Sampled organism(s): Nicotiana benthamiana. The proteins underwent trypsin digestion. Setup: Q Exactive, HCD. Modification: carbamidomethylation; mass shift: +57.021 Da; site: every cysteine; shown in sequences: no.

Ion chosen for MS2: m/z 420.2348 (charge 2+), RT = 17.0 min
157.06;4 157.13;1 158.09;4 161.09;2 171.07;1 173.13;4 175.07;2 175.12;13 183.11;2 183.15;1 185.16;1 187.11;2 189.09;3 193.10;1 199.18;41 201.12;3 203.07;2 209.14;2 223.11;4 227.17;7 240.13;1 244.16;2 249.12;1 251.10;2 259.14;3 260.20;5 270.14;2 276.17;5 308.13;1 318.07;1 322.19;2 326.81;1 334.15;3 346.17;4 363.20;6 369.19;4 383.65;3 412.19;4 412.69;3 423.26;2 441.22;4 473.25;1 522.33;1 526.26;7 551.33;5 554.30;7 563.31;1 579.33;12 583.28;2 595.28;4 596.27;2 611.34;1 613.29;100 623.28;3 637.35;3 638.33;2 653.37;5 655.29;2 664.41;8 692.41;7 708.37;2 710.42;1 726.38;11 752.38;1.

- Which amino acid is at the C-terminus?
  It is arginine (R).

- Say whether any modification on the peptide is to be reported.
  Negative.

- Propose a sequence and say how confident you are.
  IISSYTR, 0.95

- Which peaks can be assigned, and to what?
  157.06 = internal SS-H2O; 158.09 = y1-NH3; 173.13 = internal IS-CO; 175.07 = internal SS; 175.12 = y1; 183.11 = internal IS-H2O; 199.18 = a2; 201.12 = internal IS; 223.11 = internal SY-CO; 227.17 = b2; 251.10 = internal SY; 259.14 = y2-NH3; 276.17 = y2; 526.26 = y4; 595.28 = y5-H2O; 596.27 = y5-NH3; 613.29 = y5; 708.37 = y6-H2O; 726.38 = y6

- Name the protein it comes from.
  mitogen-activated protein kinase kinase kinase (LOC107821703, A0A1S4CQU2, Nicotiana tabacum), residues 288 to 294; it is shared, with other genes numbering 1.

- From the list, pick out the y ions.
  y1, y2, y4, y5 and y6.